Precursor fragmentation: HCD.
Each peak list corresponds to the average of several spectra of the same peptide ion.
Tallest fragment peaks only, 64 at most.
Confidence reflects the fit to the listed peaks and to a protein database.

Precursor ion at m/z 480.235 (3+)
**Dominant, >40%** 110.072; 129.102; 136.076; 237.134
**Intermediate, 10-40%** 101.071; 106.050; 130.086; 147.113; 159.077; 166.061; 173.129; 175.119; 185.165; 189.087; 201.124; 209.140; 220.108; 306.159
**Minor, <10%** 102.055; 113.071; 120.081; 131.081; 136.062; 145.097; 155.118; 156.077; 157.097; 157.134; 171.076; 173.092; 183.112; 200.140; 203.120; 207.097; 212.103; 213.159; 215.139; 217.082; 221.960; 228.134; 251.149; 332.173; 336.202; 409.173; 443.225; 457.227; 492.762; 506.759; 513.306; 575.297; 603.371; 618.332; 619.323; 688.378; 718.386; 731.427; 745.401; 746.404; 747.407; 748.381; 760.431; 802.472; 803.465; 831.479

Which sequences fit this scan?
VHVMSHALHYGTS
Assignment confidence: firm
Alternative assignments: none

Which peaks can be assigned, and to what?
y1 106.050, y2 207.097, b2 237.134, b3 336.202, b9²⁺ 506.759, y2-H2O 189.087, y4-H2O 409.173, a2 209.140, imm. H 110.072, imm. Y 136.076

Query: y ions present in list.
y1 and y2.

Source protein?
Branched-chain-amino-acid aminotransferase (ilvE, P0AB80), residues 23 to 35.